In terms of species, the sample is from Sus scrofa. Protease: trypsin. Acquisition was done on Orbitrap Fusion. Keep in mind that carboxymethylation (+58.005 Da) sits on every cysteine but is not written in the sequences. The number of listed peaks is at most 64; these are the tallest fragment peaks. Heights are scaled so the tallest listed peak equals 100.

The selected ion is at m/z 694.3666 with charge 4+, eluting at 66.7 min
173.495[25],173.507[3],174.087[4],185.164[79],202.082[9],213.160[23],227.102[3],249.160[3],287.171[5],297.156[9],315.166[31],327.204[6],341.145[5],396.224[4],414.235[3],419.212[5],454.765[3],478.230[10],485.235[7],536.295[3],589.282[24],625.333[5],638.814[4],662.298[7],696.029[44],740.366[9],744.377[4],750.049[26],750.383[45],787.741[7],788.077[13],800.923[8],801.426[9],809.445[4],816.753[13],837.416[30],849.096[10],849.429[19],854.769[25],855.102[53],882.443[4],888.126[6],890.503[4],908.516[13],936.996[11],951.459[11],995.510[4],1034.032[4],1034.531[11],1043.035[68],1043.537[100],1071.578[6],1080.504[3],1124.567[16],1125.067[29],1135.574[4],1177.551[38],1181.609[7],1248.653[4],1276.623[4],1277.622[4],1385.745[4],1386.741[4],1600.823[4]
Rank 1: LVNSLYPDGSKPVKVPENPP(+15.99)SM(+15.99)VFK
Match confidence: fair
Precursor neutral mass: 2773.437 Da
Fragment ions:
int NS-CO: 174.087
a2: 185.164
int NS: 202.082
b2: 213.160
int PE: 227.102
int NSL-H2O: 297.156
int NSL: 315.166
b3: 327.204
int PEN: 341.145
b4-H2O: 396.224
b4: 414.235
y7²⁺: 419.212
int NSLY: 478.230
int PDGSK: 485.235
y10²⁺: 589.282
y11²⁺: 638.814
y6: 740.366
y20³⁺: 750.049
y20³⁺ M+1: 750.383
y21³⁺: 787.741
y21³⁺ M+1: 788.077
y14²⁺: 800.923
y14²⁺ M+1: 801.426
y22³⁺: 816.753
y7: 837.416
y23³⁺: 854.769
y23³⁺ M+1: 855.102
y17²⁺: 936.996
y8: 951.459
y19-H2O²⁺: 1034.032
y19-NH3²⁺: 1034.531
y19²⁺: 1043.035
y19²⁺ M+1: 1043.537
y9: 1080.504
y20²⁺: 1124.567
y20²⁺ M+1: 1125.067
y10: 1177.551
y11: 1276.623
y11 M+1: 1277.622